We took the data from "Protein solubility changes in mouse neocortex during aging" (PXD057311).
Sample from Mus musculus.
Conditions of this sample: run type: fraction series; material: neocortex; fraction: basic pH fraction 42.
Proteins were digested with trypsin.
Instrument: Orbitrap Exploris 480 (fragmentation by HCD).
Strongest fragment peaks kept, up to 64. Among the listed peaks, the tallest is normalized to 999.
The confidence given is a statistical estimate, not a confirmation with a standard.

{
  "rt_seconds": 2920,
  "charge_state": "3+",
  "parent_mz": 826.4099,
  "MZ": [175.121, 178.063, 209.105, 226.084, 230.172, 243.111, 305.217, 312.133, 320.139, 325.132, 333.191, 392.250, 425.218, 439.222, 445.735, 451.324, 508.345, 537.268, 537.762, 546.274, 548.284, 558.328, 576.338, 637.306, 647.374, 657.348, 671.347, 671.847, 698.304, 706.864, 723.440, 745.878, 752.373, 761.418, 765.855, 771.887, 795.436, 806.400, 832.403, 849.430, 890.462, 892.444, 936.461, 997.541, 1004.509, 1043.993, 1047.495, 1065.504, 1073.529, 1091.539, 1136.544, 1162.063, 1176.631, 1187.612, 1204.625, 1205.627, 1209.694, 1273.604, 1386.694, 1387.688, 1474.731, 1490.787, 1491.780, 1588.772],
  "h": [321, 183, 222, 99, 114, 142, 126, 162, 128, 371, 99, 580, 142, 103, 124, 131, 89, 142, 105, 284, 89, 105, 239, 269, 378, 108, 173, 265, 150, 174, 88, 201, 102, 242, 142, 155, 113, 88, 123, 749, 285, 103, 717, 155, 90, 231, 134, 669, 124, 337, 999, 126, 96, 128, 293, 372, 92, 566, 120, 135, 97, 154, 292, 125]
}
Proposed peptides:
1) [TMTpro]-SPSANENSLHAESPGFSQASR | 99%
Modified residues: a TMTpro tag on the N-terminus; Molecular formula: C97[13C]7H162N30[15N]2O38; Calculated monoisotopic mass: 2476.1903 Da; Error: +7.1 ppm; Backbone bonds with an ion: 16 of 20; Organism: Mus musculus
Peak labels: y11 = 1136.544; y8 = 849.430; y9 = 936.461; y10 = 1065.504; b1 = 392.250; y12 = 1273.604; b4 = 647.374; b9 isotope = 1205.627; b8 = 1091.539; y1 = 175.121; b9 = 1204.625; b6 = 890.462; y12++ = 637.306; b10++ isotope = 671.847; b5 = 761.418; b3 = 576.338; int(HA) = 209.105; b11++ = 706.864; b10++ = 671.347; y8++ = 425.218; y13 isotope = 1387.688; y10-H2O = 1047.495; tag ion = 305.217; b8-H2O = 1073.529; y8-NH3 = 832.403; y13 = 1386.694; b3-H2O = 558.328; y7 = 752.373; y3 = 333.191; a9 = 1176.631; b7 = 1004.509; y5 = 548.284